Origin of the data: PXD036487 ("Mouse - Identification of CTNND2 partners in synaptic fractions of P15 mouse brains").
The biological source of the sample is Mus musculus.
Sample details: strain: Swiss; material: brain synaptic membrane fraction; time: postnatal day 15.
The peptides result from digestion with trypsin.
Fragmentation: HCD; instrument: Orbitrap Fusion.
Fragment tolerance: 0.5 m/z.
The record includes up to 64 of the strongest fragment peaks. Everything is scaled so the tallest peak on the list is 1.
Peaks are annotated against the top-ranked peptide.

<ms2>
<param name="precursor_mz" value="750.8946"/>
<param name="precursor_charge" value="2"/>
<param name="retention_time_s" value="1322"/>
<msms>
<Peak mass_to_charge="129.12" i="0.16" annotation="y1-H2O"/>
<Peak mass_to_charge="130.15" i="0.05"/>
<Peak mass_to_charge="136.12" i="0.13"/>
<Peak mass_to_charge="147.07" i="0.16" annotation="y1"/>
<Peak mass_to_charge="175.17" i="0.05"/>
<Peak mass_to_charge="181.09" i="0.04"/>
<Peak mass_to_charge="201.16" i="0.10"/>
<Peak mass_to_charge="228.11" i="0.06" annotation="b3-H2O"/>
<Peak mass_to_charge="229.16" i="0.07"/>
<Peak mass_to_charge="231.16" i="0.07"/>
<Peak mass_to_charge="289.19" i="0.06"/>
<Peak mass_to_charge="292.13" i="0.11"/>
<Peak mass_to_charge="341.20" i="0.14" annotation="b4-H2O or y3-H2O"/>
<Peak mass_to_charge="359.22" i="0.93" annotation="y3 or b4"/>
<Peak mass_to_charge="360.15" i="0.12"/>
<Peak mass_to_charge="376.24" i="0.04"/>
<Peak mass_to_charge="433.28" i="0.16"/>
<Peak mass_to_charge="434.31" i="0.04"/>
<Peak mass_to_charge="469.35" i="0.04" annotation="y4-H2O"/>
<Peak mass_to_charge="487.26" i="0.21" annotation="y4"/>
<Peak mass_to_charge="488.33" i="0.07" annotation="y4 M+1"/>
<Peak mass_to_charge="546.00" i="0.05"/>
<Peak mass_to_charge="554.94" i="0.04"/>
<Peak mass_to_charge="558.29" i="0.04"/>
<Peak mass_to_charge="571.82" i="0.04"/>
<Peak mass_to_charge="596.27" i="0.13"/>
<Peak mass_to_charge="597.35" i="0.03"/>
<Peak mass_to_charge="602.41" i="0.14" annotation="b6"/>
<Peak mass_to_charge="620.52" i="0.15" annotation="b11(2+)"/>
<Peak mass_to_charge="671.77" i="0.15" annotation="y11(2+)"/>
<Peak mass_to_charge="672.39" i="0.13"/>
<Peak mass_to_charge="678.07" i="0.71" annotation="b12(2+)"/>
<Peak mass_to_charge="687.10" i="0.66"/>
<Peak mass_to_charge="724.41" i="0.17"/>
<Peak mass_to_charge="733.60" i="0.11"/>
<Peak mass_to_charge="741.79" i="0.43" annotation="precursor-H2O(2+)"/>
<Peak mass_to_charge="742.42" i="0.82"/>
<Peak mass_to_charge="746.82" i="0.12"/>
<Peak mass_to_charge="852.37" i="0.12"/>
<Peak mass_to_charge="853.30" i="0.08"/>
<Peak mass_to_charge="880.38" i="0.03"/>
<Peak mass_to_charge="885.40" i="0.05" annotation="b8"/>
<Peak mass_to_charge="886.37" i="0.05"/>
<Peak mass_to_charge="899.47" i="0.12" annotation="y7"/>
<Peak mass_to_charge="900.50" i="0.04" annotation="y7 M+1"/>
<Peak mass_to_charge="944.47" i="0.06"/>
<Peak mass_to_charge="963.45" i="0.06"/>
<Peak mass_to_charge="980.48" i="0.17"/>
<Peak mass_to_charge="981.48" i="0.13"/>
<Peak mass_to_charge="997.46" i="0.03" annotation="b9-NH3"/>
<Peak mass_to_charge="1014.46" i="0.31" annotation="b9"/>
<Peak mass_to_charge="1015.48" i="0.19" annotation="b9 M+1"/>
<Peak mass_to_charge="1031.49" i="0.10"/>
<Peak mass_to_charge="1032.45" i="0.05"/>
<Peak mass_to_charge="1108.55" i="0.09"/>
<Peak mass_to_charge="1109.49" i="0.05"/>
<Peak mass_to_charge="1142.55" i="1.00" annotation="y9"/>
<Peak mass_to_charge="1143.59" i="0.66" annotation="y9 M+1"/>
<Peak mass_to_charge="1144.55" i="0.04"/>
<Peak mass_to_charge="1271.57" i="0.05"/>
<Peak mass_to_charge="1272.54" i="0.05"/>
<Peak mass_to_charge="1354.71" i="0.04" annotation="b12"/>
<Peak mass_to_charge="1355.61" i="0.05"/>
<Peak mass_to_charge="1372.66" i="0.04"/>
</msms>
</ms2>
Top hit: ASSLSRPWEKPDK
Reliability: high
PTMs: none
Precursor error: +0.9 ppm
Share of listed intensity explained: 56%
Protein: Pleckstrin homology domain-containing family O member 1 (Plekho1, Q9JIY0)
Taxon: Mus musculus
Order not fixed by the main ion series: A1-S2, S3-L4, S5-R6, P7-W8, K10-P11